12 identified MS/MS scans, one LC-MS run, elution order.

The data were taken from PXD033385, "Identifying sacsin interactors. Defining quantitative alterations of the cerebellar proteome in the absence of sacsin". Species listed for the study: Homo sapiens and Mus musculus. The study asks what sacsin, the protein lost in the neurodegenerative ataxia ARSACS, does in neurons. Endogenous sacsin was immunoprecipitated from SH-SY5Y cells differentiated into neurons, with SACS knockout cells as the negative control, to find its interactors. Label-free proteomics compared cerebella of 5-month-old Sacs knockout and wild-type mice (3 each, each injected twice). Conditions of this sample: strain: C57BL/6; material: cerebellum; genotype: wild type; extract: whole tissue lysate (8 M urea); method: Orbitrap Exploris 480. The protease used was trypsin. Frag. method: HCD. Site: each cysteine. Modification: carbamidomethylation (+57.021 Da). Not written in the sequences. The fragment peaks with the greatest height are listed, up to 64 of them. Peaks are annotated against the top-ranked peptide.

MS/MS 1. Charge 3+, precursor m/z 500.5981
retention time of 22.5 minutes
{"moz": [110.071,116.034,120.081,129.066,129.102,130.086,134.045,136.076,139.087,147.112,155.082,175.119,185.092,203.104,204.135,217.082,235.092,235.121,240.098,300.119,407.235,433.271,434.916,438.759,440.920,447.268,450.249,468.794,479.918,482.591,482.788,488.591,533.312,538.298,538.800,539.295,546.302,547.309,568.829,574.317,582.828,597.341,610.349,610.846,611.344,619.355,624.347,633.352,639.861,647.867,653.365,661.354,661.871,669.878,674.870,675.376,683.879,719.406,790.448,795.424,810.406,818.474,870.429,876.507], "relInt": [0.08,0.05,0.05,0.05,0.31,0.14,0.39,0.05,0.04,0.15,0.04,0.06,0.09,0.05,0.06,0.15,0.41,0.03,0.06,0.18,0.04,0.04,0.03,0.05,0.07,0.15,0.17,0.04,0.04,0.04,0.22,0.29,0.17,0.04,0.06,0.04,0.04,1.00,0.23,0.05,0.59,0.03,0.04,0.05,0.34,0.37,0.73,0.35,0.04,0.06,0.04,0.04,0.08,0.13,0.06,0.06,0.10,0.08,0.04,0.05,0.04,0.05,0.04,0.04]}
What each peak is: 116.03 [y1-H2O], 134.05 [y1], 155.08 [internal-GP], 185.09 [internal-TT-H2O], 203.10 [internal-TT], 217.08 [y2-H2O], 235.09 [y2], 438.76 [b8-NH3++], 447.27 [b8++], 482.79 [b9++], 538.30 [b10-H2O++], 538.80 [b10-NH3++], 547.31 [b10++], 574.32 [b11-NH3++], 582.83 [b11++], 624.35 [b12-H2O++], 633.35 [b12++], 674.87 [b13-H2O++], 675.38 [b13-H2O++ isotope], 683.88 [b13++], 876.51 [b8-NH3]
Best hit: RLIRGPAEAEATTD
Probability: 90%

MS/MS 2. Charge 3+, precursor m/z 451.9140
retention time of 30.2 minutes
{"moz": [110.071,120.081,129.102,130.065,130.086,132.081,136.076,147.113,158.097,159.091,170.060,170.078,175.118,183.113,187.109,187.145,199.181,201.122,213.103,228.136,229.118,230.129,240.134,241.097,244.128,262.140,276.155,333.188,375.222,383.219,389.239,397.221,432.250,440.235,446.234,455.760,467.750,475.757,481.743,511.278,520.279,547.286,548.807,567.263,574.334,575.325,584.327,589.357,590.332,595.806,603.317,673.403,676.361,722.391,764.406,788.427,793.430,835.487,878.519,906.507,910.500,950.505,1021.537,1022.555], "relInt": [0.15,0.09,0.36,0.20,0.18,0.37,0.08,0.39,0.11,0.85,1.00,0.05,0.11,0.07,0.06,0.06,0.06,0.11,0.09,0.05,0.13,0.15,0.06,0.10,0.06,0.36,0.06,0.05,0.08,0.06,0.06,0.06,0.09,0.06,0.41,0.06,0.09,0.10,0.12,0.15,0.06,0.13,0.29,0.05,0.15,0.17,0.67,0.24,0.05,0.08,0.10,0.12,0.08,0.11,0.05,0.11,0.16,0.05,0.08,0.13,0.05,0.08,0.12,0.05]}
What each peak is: 110.07 [immonium H], 129.10 [y1-H2O], 130.09 [y1-NH3], 147.11 [y1], 159.09 [immonium W], 187.11 [internal-SV], 201.12 [internal-ID-CO], 229.12 [internal-ID], 230.13 [a2], 244.13 [y2-H2O], 262.14 [y2], 375.22 [y3], 446.23 [precursor-NH3+++], 455.76 [y7++], 481.74 [b8-NH3++], 548.81 [y9++], 575.33 [y10-H2O++], 584.33 [y10++], 595.81 [b10-NH3++], 910.50 [y7]
Best hit: WASVLREHIDK
Probability: 99%

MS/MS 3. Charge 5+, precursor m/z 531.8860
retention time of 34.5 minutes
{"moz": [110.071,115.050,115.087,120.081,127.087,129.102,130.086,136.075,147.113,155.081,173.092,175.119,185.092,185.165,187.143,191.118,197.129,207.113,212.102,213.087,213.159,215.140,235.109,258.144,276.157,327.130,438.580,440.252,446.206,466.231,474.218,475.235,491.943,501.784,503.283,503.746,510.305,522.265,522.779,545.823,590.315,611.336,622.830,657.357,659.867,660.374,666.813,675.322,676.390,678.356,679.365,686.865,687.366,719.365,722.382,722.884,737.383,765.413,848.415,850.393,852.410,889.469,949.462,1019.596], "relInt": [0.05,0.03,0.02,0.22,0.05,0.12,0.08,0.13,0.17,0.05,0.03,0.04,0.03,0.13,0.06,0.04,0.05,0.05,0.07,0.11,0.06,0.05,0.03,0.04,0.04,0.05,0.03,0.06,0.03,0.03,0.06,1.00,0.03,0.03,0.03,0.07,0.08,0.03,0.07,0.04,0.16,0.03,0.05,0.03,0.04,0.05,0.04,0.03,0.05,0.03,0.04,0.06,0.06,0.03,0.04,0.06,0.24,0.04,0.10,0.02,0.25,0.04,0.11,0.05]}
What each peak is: 129.10 [y1-H2O], 130.09 [y1-NH3], 147.11 [y1], 185.17 [a2], 213.16 [b2], 440.25 [y13+++], 501.78 [y10-NH3++], 510.31 [y10++], 545.82 [y11++], 611.34 [y12++], 659.87 [y13++], 660.37 [y13++ isotope], 679.37 [y14-H2O++], 765.41 [y16++], 1019.60 [y10]
Best hit: IVAERPGTNSTGPGPMAPPRAPGPLSK
Probability: 90%
Likely interfering peptide: GGPDFSNLEK/2 at m/z 532.26, with 115.05 [b2], 212.10 [b3], 276.16 [y2], 327.13 [b4], 503.28 [y4], 590.32 [y5], 737.38 [y6], 852.41 [y7], 949.46 [y8]

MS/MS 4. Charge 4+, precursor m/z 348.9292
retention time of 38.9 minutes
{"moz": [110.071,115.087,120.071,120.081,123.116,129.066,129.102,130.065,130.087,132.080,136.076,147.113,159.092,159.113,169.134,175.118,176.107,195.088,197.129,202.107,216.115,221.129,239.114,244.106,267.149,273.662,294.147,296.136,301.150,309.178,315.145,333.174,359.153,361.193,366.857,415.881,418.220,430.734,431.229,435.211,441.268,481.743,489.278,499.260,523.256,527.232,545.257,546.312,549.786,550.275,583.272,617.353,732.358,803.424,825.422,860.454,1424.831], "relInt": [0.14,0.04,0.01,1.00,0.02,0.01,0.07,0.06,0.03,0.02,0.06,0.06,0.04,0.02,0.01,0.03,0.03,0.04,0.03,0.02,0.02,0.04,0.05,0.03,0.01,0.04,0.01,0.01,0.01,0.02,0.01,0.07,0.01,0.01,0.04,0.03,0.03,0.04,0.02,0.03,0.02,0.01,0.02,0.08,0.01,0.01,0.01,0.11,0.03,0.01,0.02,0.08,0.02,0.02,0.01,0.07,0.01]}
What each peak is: 110.07 [immonium H], 120.08 [immonium F], 129.07 [internal-AG], 129.10 [y1-H2O], 130.09 [y1-NH3], 147.11 [y1], 159.09 [immonium W], 195.09 [internal-HG], 216.12 [internal-GW-CO], 239.11 [internal-TH], 244.11 [internal-GW], 267.15 [a2], 273.66 [y4++], 296.14 [internal-THG], 309.18 [y5++], 315.15 [internal-GWA], 333.17 [y8+++], 366.86 [y9+++], 415.88 [y10+++], 430.73 [y7++], 499.26 [y8++], 546.31 [y4], 549.79 [y9++], 617.35 [y5], 803.42 [y6], 860.45 [y7]
Best hit: FFTHGWAGWRK
Probability: 99%

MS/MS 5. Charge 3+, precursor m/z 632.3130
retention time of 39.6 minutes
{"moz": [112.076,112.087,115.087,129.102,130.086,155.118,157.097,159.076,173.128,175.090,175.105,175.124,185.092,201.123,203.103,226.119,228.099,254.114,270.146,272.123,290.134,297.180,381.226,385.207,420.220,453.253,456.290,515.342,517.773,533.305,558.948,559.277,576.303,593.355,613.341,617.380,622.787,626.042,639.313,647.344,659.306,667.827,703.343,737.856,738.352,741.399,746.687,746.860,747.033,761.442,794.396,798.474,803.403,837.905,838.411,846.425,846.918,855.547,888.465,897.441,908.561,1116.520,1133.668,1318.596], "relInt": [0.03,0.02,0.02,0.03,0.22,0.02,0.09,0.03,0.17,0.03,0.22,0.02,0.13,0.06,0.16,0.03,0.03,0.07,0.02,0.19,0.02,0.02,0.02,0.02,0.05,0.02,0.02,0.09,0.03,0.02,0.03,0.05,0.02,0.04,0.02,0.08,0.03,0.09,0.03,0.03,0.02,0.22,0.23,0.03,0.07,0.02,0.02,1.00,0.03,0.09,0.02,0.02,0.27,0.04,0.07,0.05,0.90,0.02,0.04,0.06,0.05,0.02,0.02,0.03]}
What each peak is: 112.09 [immonium R-NH3], 159.08 [internal-SA], 175.11 [a2], 185.09 [b2-H2O], 203.10 [b2], 272.12 [b3-H2O], 290.13 [b3], 385.21 [b4-H2O], 453.25 [y7++], 515.34 [y4], 517.77 [y8++], 613.34 [y5-NH3], 639.31 [y10++], 659.31 [y11-NH3++], 667.83 [y11++], 703.34 [y12++], 737.86 [y13-H2O++], 738.35 [y13-NH3++], 741.40 [y6-NH3], 746.86 [y13++], 794.40 [y14-H2O++], 803.40 [y14++], 837.91 [y15-H2O++], 838.41 [y15-NH3++], 846.92 [y15++], 888.47 [y7-NH3], 897.44 [y16++]
Best hit: TTSISAGNEEFQDAIRR
Probability: 99%
Likely interfering peptide: SIVIRPLEPQPAPHLAR/3 at m/z 632.04, with 201.12 [b2], 593.36 [y5], 761.44 [y7], 908.56 [b8], 1133.67 [b10]

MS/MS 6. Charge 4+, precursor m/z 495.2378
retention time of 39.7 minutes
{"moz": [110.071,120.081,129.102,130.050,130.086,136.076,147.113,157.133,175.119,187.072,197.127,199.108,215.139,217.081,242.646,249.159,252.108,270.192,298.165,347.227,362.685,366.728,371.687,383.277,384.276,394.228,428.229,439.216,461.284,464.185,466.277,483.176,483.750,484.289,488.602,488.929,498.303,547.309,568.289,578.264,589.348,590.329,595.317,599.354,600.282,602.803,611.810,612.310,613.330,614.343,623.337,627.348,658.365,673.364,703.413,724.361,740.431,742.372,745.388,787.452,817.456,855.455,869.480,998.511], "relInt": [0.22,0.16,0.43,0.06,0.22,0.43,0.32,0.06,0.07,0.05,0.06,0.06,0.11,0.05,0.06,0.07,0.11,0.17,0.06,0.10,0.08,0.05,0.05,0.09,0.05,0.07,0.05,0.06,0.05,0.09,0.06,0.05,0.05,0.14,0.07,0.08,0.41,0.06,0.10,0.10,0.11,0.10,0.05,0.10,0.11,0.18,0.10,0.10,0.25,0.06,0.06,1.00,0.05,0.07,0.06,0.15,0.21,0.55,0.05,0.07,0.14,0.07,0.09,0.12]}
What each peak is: 110.07 [immonium H], 129.10 [y1-H2O], 130.09 [y1-NH3], 136.08 [immonium Y], 147.11 [y1], 252.11 [b2], 461.28 [y4], 464.19 [b4], 547.31 [y9++], 590.33 [y5], 703.41 [y6], 817.46 [y7]
Best hit: NHPDYEEYINLEGTRK
Probability: 99%
Likely interfering peptide: RILDEIEEHSIK/3 at m/z 494.60, with 270.19 [b2], 347.23 [y3], 383.28 [b3], 484.29 [y4], 498.30 [b4], 613.33 [y5], 627.35 [b5], 740.43 [b6], 742.37 [y6], 855.46 [y7], 869.48 [b7]

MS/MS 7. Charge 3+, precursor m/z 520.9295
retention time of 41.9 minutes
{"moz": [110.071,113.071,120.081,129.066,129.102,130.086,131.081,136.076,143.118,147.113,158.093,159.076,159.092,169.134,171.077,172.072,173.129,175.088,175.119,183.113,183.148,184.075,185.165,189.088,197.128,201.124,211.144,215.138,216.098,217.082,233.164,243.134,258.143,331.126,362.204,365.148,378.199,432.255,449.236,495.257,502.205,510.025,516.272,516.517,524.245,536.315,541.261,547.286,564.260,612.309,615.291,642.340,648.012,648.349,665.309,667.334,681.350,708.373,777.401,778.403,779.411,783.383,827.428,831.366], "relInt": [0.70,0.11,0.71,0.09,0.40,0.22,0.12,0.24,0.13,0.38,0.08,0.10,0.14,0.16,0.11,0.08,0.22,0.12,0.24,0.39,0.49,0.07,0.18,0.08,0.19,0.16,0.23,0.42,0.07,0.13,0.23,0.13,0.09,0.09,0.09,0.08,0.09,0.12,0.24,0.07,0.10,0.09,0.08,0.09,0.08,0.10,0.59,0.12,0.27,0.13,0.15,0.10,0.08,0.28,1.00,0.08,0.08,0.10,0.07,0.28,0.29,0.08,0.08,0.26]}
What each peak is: 129.10 [y1-H2O], 130.09 [y1-NH3], 147.11 [y1], 215.14 [a2], 243.13 [b2], 258.14 [y2-NH3], 331.13 [internal-TND], 362.20 [y3], 449.24 [y4], 536.32 [b5-H2O], 541.26 [internal-PITND], 564.26 [y5], 665.31 [y6], 778.40 [y7], 783.38 [b7]
Best hit: ELPITNDITDSSQK
Probability: 99%

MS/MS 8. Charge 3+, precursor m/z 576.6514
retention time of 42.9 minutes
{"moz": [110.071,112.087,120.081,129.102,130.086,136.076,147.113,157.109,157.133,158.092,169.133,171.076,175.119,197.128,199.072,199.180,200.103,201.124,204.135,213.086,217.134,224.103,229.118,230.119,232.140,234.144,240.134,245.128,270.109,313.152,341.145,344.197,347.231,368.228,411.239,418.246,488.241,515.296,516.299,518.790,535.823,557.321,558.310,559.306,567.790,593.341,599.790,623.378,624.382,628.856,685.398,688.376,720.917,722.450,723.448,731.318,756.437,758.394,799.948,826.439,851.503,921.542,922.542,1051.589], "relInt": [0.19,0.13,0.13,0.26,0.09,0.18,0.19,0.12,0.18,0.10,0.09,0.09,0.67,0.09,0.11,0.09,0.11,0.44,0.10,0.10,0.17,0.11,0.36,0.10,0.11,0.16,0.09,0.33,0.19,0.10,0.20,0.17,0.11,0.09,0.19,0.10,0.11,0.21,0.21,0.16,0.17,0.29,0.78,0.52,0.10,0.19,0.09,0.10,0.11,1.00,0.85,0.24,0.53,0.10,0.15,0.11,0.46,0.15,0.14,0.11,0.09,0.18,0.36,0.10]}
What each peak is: 112.09 [immonium R-NH3], 157.11 [y1-H2O], 158.09 [y1-NH3], 175.12 [y1], 199.07 [b2-H2O], 270.11 [b3-H2O], 341.15 [b4-H2O], 535.82 [y9++], 593.34 [y10++], 628.86 [y11++], 685.40 [y12++], 688.38 [y6], 720.92 [y13++], 756.44 [y14++], 799.95 [y15++]
Best hit: ESAALADRLIQGQVTR
Probability: 99%

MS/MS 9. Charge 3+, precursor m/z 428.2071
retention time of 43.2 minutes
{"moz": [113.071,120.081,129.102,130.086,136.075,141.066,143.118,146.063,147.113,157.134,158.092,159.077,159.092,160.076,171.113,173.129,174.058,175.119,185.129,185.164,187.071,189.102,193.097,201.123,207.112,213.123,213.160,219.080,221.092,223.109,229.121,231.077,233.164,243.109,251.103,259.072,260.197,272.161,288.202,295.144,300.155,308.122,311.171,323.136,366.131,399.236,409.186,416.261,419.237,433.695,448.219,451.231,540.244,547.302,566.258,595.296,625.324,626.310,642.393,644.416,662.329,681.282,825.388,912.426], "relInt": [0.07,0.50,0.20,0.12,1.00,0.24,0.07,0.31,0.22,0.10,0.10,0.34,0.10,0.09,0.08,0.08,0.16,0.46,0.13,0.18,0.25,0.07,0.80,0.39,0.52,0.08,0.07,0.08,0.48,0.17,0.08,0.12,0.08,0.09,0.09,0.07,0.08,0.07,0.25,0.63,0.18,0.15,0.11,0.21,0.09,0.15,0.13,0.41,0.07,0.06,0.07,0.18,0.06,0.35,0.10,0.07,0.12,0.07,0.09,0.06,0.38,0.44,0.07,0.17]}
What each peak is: 136.08 [immonium Y], 158.09 [y1-NH3], 159.08 [a2], 175.12 [y1], 187.07 [b2], 272.16 [a3], 288.20 [y2], 300.16 [b3], 366.13 [internal-SYD], 399.24 [y3-NH3], 416.26 [y3], 547.30 [y4], 662.33 [y5], 825.39 [y6], 912.43 [y7]
Best hit: GELASYDMQLR
Probability: 99%

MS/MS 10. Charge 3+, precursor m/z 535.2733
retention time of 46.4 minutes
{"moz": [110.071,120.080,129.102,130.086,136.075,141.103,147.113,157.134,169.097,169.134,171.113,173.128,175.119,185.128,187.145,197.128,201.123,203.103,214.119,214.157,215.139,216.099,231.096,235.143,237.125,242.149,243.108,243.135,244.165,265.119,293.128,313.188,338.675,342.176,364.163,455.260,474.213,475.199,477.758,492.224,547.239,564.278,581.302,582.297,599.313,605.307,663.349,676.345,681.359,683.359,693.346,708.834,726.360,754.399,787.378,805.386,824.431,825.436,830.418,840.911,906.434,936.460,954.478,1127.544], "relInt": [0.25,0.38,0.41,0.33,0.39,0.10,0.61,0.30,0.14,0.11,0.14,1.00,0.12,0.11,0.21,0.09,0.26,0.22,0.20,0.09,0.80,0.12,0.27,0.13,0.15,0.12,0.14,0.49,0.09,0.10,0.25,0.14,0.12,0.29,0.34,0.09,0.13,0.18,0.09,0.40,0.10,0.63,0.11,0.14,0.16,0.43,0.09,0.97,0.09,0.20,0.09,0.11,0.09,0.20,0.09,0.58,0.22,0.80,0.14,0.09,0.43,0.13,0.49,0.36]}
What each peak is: 110.07 [immonium H], 120.08 [immonium F], 136.08 [immonium Y], 175.12 [y1], 187.15 [a2], 197.13 [b2-H2O], 215.14 [b2], 564.28 [y9++], 605.31 [y10-NH3++], 693.35 [y5], 830.42 [y6], 1127.54 [y9]
Best hit: ITYVPAEHLEEFR
Probability: 90%

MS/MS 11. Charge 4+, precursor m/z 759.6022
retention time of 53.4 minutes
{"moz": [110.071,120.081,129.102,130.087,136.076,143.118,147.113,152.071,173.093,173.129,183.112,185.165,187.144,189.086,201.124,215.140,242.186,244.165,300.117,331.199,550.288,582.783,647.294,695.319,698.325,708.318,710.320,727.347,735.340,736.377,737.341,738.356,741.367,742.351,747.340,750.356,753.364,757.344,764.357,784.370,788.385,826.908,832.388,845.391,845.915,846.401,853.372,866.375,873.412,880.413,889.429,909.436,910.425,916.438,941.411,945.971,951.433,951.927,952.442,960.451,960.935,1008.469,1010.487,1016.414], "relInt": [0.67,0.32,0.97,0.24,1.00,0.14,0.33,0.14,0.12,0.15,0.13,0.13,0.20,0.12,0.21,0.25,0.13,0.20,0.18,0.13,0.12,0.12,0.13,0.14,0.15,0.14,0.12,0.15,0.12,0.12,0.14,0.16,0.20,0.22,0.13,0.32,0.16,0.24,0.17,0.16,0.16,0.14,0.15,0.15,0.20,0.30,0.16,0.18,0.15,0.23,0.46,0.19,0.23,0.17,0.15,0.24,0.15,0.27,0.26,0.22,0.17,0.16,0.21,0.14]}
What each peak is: 129.10 [y1-H2O], 130.09 [y1-NH3], 136.08 [immonium Y], 147.11 [y1], 189.09 [b2], 244.17 [y2], 300.12 [b3-H2O], 331.20 [y3], 550.29 [y10-H2O++], 736.38 [y14-NH3++], 845.92 [y16++], 853.37 [b8], 880.41 [y17-H2O++], 889.43 [y17++], 945.97 [y18++], 1010.49 [y19++], 1016.41 [b9]
Best hit: STELGSDYYELSDSRGSAQESLDTISPK
Probability: 90%

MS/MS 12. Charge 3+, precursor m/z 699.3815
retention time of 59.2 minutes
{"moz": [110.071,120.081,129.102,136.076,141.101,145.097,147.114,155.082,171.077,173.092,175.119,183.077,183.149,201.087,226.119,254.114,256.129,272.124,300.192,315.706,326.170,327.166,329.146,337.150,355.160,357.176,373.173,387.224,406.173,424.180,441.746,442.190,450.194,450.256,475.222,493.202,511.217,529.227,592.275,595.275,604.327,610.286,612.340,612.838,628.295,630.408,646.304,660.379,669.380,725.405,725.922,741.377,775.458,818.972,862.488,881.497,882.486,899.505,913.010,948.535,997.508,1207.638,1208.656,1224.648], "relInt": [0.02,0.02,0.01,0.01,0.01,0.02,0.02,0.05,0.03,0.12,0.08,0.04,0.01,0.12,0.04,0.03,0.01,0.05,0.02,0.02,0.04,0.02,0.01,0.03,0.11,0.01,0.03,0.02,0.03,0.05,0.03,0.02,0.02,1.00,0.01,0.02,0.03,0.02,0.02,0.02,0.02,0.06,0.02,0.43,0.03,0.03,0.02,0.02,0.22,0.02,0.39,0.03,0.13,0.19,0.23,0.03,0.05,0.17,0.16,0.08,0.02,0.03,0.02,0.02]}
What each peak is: 155.08 [internal-PG], 173.09 [a2], 175.12 [y1], 183.08 [b2-H2O], 201.09 [b2], 254.11 [b3-H2O], 272.12 [b3], 300.19 [internal-SVL], 315.71 [y5++], 326.17 [internal-PLD], 355.16 [b4-H2O], 373.17 [b4], 387.22 [internal-SSVL], 441.75 [y8-NH3++], 442.19 [b5-H2O], 450.26 [y8++], 529.23 [b6-H2O], 595.28 [internal-PLDPGD], 604.33 [y11-NH3++], 612.84 [y11++], 628.30 [b7-H2O], 630.41 [y5], 646.30 [b7], 660.38 [y12-H2O++], 669.38 [y12++], 725.92 [y13++], 741.38 [b8-H2O], 775.46 [y14++], 818.97 [y15++], 862.49 [y16++], 881.50 [y8-H2O], 882.49 [y8-NH3], 899.51 [y8], 913.01 [y17++], 948.54 [y18++], 997.51 [y9-NH3], 1207.64 [y11-NH3]
Best hit: EAATSSVLLPLDPGDRVSLR
Probability: 99%